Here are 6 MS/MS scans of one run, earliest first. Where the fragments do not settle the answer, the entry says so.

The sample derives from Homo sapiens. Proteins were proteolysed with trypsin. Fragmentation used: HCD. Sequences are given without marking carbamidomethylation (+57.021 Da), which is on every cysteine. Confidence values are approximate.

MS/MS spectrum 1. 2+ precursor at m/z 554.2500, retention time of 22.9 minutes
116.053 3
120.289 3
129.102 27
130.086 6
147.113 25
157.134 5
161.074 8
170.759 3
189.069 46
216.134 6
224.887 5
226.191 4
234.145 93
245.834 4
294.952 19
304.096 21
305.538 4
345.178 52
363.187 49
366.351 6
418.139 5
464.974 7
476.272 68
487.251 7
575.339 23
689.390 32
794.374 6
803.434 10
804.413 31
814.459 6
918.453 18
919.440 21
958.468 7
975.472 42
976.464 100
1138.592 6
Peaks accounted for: y(1) (147.11); y(2) (234.15); y(3) (363.19); y(4) (476.27); y(5) (575.34); y(6) (689.39); y(7) (804.41); y(8) (919.44); y(9) (976.46); b(2) (189.07); b(3) (304.10); y(1)-H2O (129.10); y(1)-NH3 (130.09); y(2)-H2O (216.13); y(3)-H2O (345.18); a(2) (161.07)
Proposed peptide: MGDN(+0.98)NVIESK
Posterior probability: 65%
Close rivals: MGDNN(+0.98)VIESK, 20%
Organism: Homo sapiens

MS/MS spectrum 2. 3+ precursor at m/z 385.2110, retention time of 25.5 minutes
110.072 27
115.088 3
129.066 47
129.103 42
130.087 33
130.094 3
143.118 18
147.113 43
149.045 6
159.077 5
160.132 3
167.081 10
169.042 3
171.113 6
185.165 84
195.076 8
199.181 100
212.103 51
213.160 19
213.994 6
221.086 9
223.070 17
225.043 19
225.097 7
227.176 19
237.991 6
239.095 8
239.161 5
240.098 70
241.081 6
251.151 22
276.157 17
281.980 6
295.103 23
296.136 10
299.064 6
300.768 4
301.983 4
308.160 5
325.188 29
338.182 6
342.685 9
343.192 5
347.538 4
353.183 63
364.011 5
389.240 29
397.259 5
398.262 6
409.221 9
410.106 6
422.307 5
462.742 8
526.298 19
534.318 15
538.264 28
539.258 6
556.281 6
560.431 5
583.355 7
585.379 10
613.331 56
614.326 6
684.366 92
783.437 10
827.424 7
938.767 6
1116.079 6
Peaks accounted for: y(1) (147.11); y(2) (276.16); y(3) (389.24); y(4) (526.30); y(5) (613.33); y(6) (684.37); y(6)++ (342.69); y(7) (783.44); y(1)-H2O (129.10); y(1)-NH3 (130.09); b(2)-H2O (240.10); b(2)-NH3 (241.08); b(3)-H2O (353.18); int. ASH (296.14); int. SHL (338.18); int. ASHL (409.22); Imm-H (110.07)
Proposed peptide: Q(+0.98)QLVASHLEK
Posterior probability: 65%
Close rivals: QQ(+0.98)LVASHLEK, 35%
Organism: Homo sapiens

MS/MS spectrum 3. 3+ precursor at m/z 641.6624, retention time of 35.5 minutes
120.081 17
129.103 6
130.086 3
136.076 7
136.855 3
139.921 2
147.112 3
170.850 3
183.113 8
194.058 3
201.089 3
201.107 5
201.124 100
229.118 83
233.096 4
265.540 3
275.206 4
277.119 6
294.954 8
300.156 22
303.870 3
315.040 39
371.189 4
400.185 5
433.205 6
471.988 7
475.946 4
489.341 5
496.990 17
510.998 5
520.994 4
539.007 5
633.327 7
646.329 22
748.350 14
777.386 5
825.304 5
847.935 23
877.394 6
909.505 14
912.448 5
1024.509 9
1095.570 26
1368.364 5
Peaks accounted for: y(1) (147.11); y(2) (275.21); y(4) (489.34); y(7) (909.51); y(9) (1095.57); y(15)++ (847.94); y(16)++ (912.45); b(2) (229.12); b(3) (300.16); b(4) (371.19); y(1)-H2O (129.10); y(1)-NH3 (130.09); a(2) (201.12); int. EAAQ (400.19); Imm-Y (136.08)
Proposed peptide: VEAAQETVADYQ(+0.98)QTIKK
Posterior probability: 50%
Close rivals: VEAAQETVADYQQ(+0.98)TIKK, 50%
Organism: Homo sapiens

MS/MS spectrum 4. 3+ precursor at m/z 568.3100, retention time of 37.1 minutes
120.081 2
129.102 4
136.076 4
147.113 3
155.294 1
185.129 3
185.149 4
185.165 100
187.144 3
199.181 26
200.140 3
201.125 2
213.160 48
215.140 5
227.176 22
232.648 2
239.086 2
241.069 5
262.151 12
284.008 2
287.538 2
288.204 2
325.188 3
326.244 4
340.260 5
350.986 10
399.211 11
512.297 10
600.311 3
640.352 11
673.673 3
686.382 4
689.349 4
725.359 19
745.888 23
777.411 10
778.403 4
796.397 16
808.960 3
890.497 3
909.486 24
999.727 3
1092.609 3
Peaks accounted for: y(2) (262.15); y(3) (399.21); y(4) (512.30); y(5) (640.35); y(6) (777.41); y(7) (890.50); y(11)++ (689.35); y(12)++ (745.89); b(2) (213.16); b(3) (326.24); b(8)-NH3 (909.49); a(2) (185.17); int. LT-CO (187.14); int. LT (215.14)
Proposed peptide: LVLTQ(+0.98)EQLHQLHSR
Posterior probability: 55%
Close rivals: LVLTQEQ(+0.98)LHQLHSR, 40%
Organism: Homo sapiens

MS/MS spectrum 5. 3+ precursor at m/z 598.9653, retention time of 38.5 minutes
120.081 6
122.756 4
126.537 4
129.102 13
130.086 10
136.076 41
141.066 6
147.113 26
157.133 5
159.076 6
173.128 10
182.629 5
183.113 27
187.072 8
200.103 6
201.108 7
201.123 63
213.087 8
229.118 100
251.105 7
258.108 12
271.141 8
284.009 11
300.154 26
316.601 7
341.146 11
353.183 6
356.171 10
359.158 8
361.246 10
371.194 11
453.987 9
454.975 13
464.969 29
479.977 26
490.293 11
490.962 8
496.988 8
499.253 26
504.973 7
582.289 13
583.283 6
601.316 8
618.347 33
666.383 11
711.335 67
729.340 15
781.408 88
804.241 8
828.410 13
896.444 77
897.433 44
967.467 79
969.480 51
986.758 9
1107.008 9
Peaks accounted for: y(1) (147.11); y(3) (361.25); y(4) (490.29); y(5) (618.35); y(6) (781.41); y(7) (896.44); y(8) (967.47); b(2) (229.12); b(3) (300.15); b(4) (371.19); b(5) (499.25); b(7) (729.34); b(8) (828.41); y(1)-H2O (129.10); y(1)-NH3 (130.09); y(5)-NH3 (601.32); b(4)-H2O (353.18); b(7)-H2O (711.34); a(2) (201.12); int. AD-CO (159.08); int. AD (187.07); int. AQ (200.10); int. QE (258.11); int. AAQ (271.14); int. QET-H2O (341.15); int. QET (359.16); Imm-Y (136.08)
Proposed peptide: VEAAQETVADYQQ(+0.98)TIK
Posterior probability: 90%
Close rivals: VEAAQETVADYQ(+0.98)QTIK, 10%
Molecular formula: C77H123N19O30 | Error: +3.2 ppm | Organism: Homo sapiens

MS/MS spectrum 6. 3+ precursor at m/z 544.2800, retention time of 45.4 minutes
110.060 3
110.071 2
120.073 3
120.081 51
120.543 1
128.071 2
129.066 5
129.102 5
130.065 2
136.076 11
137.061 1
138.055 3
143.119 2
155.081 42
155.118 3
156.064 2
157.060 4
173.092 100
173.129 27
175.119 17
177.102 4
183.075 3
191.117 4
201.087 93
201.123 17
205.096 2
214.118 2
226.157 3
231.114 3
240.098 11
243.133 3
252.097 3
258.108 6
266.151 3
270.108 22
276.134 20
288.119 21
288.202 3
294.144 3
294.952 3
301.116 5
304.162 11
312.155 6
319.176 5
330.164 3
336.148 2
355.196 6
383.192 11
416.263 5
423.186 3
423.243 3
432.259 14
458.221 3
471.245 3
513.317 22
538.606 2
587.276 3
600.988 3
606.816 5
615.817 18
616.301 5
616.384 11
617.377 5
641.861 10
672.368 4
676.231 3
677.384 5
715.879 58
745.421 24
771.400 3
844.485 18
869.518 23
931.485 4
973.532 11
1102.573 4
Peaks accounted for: y(1) (175.12); y(2) (304.16); y(3) (432.26); y(5) (616.38); y(6) (745.42); y(7) (844.49); y(8) (973.53); y(9) (1102.57); y(10)++ (615.82); y(11)++ (672.37); y(12)++ (715.88); b(2) (201.09); b(3) (288.12); y(10)-H2O++ (606.82); y(13)-H2O++ (771.40); b(2)-H2O (183.08); b(3)-H2O (270.11); b(4)-H2O (383.19); a(2) (173.09); parent-NH3+++ (538.61); int. SL-CO (173.13); int. SL (201.12); int. QQ(+0.98) (258.11); int. ESL-H2O (312.16); int. ESL (330.16)
Proposed peptide: AESLQQ(+0.98)EVEALKER
Posterior probability: 85%
Close rivals: AESLQ(+0.98)QEVEALKER, 10%
Molecular formula: C68H115N19O27 | Error: -1.7 ppm | Organism: Homo sapiens